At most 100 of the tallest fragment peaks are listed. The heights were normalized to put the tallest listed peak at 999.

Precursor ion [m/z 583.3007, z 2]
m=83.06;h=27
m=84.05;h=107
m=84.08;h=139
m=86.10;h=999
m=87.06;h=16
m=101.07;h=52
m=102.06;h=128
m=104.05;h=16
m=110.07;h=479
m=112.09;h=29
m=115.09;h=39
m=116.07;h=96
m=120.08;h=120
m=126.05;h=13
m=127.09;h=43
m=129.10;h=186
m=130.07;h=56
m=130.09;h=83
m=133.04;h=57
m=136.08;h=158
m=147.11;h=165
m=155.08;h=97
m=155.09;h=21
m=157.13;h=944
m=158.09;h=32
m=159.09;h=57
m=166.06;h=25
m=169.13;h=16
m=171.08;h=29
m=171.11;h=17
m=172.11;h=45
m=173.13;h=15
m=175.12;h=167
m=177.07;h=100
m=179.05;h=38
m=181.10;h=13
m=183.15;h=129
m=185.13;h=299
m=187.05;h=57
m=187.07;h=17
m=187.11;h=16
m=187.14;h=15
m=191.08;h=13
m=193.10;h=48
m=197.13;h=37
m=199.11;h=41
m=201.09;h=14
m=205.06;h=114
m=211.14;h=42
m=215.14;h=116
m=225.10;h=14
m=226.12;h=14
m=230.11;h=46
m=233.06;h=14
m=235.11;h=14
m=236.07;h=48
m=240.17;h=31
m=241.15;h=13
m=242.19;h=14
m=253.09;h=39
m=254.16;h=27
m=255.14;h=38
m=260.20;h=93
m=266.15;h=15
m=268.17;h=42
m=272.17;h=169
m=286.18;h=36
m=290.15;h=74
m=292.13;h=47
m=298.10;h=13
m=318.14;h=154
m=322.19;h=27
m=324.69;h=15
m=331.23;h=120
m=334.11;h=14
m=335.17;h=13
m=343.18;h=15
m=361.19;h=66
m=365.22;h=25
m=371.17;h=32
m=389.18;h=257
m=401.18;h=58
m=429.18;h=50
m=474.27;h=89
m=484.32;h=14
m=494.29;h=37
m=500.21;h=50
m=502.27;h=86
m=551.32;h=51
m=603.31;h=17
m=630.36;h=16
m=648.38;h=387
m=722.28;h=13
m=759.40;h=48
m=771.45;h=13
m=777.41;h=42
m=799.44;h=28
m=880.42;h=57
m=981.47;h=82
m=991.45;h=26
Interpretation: ALTCEPGYALK
Assignment confidence: 0.99
Modified residues: none
Formula: C52H84N12O16S
Theoretical neutral mass: 1164.5849 Da
Precursor error: +1.7 ppm
Intensity explained: 66%
Cleavages seen: 9 of 10
Protein match: Fibulin-2 (FBLN2, P98095)
Measured neutral mass: 1164.587 Da
Residues whose order the peaks leave open: A1-L2
Matched peaks:
| m/z | ion |
|---|---|
| 84.05 | imm(E-18) |
| 84.08 | imm(K-17) |
| 86.10 | imm(L/I) |
| 102.06 | imm(E) |
| 127.09 | int(PG-28) |
| 129.10 | y1-18 |
| 130.09 | y1-17 |
| 136.08 | imm(Y) |
| 147.11 | y1 |
| 155.08 | int(PG) |
| 157.13 | a2 |
| 177.07 | int(TC-28) |
| 185.13 | b2 |
| 187.05 | int(TC-18) |
| 187.14 | int(LT-28) |
| 197.13 | int(LT-18) |
| 205.06 | int(TC) |
| 215.14 | int(LT) |
| 233.06 | int(CE) |
| 235.11 | int(YA) |
| 242.19 | y2-18 |
| 260.20 | y2 |
| 268.17 | b3-18 |
| 286.18 | b3 |
| 292.13 | int(GYA) |
| 318.14 | int(LTC) |
| 324.69 | y6^2+ |
| 331.23 | y3 |
| 334.11 | int(TCE) |
| 371.17 | b4-18 |
| 389.18 | b4 |
| 494.29 | y4 |
| 500.21 | b5-18 |
| 502.27 | int(PGYAL) |
| 551.32 | y5 |
| 648.38 | y6 |
| 759.40 | y7-18 |
| 777.41 | y7 |
| 880.42 | y8 |
| 981.47 | y9 |

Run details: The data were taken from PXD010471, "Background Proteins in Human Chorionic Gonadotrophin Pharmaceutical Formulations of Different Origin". Organism: Homo sapiens. Formulations dissolved in 50 mM TEAB, reduced with DTT, alkylated with iodoacetamide, trypsin-digested overnight; LC-MS/MS on a Q Exactive. Peptides were produced with trypsin as the protease. MS instrument: Q Exactive | fragmentation: HCD.